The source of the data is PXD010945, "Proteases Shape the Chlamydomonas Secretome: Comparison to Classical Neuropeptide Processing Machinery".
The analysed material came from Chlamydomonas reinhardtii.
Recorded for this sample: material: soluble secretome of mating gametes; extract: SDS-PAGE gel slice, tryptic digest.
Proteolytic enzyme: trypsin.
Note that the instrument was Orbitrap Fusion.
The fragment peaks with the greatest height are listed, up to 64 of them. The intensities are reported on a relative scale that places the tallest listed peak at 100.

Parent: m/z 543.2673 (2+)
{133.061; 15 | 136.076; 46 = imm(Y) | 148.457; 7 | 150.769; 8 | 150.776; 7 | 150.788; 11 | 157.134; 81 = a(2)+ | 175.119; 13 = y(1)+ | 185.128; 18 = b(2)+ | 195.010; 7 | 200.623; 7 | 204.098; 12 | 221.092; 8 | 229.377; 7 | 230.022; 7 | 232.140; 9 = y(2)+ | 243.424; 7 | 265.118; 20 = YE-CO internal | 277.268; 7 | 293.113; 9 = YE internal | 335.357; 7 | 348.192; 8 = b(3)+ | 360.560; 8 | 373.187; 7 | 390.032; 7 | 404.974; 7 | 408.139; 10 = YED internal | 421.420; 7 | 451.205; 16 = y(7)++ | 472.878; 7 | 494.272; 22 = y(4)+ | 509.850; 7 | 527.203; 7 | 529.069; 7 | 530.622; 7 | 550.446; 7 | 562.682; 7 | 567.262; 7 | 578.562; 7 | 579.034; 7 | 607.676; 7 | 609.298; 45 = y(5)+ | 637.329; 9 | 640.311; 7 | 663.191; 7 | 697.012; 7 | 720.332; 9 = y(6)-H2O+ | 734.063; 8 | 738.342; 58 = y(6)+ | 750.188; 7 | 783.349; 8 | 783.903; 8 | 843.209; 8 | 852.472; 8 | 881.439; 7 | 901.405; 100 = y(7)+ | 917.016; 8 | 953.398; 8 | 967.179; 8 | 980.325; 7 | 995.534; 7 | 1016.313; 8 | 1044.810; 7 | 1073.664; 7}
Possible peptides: {"AIYEDYVGR": "secure"}
Modifications: none; Chemical formula: C49H72N12O16; Calculated monoisotopic mass: 1084.5189 Da; Error: +1.0 ppm; Matched intensity: 56%; Bond coverage: 6 of 8; Precursor neutral mass: 1084.520 Da